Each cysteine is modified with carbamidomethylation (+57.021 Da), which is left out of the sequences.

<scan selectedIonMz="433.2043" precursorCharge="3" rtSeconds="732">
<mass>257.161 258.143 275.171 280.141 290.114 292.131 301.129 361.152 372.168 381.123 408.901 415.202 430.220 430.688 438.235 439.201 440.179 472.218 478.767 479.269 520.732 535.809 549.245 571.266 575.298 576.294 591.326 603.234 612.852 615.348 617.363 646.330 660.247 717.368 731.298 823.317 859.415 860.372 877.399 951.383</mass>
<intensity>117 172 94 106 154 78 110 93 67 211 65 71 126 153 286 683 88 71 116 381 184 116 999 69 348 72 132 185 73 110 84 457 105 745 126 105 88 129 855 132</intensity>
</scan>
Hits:
* SLGYCAAHYQK (confident, 99%)
Elemental formula: C57H84N16O17S
Calculated mass: 1296.5921 Da
Error: -0.8 ppm
Matched intensity: 69%
Cleavages seen: 8 of 10
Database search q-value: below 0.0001
Protein: Vegetative protein (MXAN_3496, Q1D6N3)
Protein's organism: Myxococcus xanthus
Measured neutral mass: 1296.591 Da
Peak annotations: 257.161 y2-H2O+, 258.143 b3+, 275.171 y2+, 280.141 AAH internal, 292.131 YQ internal, 301.129 HY internal, 372.168 AHY internal, 381.123 GYC internal, 430.688 b8++, 438.235 y3+, 439.201 y7++, 520.732 y8++, 549.245 y9++, 575.298 y4+, 646.330 y5+, 717.368 y6+, 860.372 b8+, 877.399 y7+

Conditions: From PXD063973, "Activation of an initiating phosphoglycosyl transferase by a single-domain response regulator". Sampled organism(s): Myxococcus xanthus DK 1622. Experimental condition: strain: DK1622 background; material: cells. The peptides result from digestion with trypsin. Which instrument and fragmentation? Orbitrap Exploris 480 and HCD.